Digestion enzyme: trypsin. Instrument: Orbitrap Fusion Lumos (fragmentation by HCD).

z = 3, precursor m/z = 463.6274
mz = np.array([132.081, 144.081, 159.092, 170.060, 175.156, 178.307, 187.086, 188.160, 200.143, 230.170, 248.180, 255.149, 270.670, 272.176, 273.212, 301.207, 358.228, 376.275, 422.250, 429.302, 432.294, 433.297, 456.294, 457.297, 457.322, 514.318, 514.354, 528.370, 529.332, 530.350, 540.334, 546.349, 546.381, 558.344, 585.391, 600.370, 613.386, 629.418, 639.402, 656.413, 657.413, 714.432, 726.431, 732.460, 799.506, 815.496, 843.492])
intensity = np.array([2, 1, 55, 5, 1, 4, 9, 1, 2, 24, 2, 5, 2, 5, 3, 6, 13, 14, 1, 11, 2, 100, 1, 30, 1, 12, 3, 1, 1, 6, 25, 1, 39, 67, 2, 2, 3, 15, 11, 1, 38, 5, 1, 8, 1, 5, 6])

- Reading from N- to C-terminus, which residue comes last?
  K (lysine).

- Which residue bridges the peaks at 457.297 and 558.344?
  The gap comes to 101.047. The residue that fits is threonine (T), residue mass 101.048.

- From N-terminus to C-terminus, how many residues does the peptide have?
  The peptide has 9 residues.

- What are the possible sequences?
  (+229.16)-AGVTVWLGK(+229.16)
Estimated confidence: 99%

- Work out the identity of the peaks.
  159.092 = Imm-W; 230.170 = intact tag; 273.212 = a1; 301.207 = b1; 358.228 = b2; 376.275 = y1; 429.302 = a3; 433.297 = y2; 457.297 = b3; 528.370 = y3-H2O; 530.350 = a4; 540.334 = b4-H2O; 546.381 = y3; 558.344 = b4; 629.418 = a5; 639.402 = b5-H2O; 657.413 = b5; 732.460 = y4; 815.496 = a6; 843.492 = b6

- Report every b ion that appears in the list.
  b1, b2, b3, b4, b5 and b6.

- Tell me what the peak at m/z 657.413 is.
  For m/z 657.413, the assignment is b5: the first 5 residues (AGVTV), charge 1+.

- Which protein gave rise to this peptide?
  Mucin-2 (Fcgbp, E9Q9C6), residues 2522 to 2530 (shared; other genes: 1).